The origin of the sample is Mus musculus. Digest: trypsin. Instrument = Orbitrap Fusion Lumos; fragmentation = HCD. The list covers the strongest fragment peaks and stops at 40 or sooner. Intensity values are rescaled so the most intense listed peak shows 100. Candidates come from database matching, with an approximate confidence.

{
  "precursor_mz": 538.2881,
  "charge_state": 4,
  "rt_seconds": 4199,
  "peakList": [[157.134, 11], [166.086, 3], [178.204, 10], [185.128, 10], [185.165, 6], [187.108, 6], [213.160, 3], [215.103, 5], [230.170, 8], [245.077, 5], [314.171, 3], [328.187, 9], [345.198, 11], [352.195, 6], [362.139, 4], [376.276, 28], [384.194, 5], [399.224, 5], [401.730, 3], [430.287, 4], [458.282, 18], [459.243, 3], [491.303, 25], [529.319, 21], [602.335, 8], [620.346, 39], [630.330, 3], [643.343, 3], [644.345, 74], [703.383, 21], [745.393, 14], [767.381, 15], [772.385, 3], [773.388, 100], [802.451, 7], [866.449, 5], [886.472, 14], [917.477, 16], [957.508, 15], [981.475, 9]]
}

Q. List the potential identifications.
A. [TMT6plex]-DLADELALVDVM[Oxidation]EDK[TMT6plex]
Match probability: 0.99

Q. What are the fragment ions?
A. {"773.388": "b5", "644.345": "b4", "620.346": "y3", "376.276": "y1", "491.303": "y2", "703.383": "y4-CH4SO", "529.319": "b3", "458.282": "b2", "917.477": "y6-CH4SO", "767.381": "y4", "957.508": "b7", "745.393": "y11-NH3++", "886.472": "b6", "157.134": "int. LA-CO", "345.198": "b1", "185.128": "int. LA", "328.187": "int. LVD", "981.475": "y6", "230.170": "whole tag", "602.335": "y3-H2O", "802.451": "y5-CH4SO", "185.165": "int. LV-CO", "352.195": "y4-CH4SO++", "187.108": "int. VD-CO", "384.194": "y4++", "245.077": "int. DE", "215.103": "int. VD", "399.224": "int. ALVD", "866.449": "y5", "430.287": "a2", "362.139": "int. DVM[Oxidation]", "314.171": "int. ELA", "213.160": "int. LV"}